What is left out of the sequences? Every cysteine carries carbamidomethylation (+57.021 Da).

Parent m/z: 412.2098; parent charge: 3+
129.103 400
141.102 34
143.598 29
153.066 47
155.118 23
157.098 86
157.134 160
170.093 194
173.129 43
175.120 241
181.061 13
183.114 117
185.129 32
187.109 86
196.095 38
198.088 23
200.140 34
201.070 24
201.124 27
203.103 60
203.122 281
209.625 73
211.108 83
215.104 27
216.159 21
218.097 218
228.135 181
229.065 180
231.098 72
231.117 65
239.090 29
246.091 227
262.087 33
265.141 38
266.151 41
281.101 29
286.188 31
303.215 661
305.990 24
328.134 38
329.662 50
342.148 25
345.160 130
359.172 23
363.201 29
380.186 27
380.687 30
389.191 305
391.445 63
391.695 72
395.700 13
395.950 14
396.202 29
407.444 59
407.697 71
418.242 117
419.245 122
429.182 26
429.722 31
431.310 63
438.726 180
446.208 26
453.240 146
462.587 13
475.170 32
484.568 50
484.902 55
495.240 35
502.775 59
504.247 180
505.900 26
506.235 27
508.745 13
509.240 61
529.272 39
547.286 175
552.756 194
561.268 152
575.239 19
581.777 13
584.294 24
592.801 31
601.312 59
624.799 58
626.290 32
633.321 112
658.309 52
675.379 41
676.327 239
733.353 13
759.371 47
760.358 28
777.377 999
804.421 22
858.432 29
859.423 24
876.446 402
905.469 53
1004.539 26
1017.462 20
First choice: INMVTEEDKR
Estimated probability: 0.99
PTMs: none
Share of listed intensity explained: 65%
Cleavages seen: 9 of 9
Organism: Homo sapiens
Measured neutral mass: 1233.608 Da
Order not shown by the fragments: none
Interpreted peaks: 143.598 is y2-NH3^2+, 173.129 is internal VT-CO, 175.120 is y1, 183.114 is internal VT-H2O, 200.140 is a2, 201.124 is internal VT, 203.103 is internal TE-CO, 203.122 is internal MV-CO, 209.625 is y3^2+, 211.108 is b2-NH3, 218.097 is internal NM-CO, 228.135 is b2, 231.098 is internal TE, 231.117 is internal MV, 246.091 is internal NM, 265.141 is y4-H2O^2+, 286.188 is y2-NH3, 303.215 is y2, 329.662 is y5-H2O^2+, 342.148 is b3-NH3, 345.160 is internal NMV, 359.172 is b3, 380.186 is y6-H2O^2+, 389.191 is y6^2+, 418.242 is y3, 429.722 is y7-H2O^2+, 438.726 is y7^2+, 446.208 is internal NMVT, 475.170 is internal TEED, 495.240 is y8-H2O^2+, 504.247 is y8^2+, 529.272 is y4-H2O, 547.286 is y4, 552.756 is y9-NH3^2+, 561.268 is y9^2+, 676.327 is y5, 759.371 is y6-H2O, 777.377 is y6, 858.432 is y7-H2O, 859.423 is y7-NH3, 876.446 is y7

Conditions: Organism of origin: Homo sapiens. Fragmentation was done with HCD.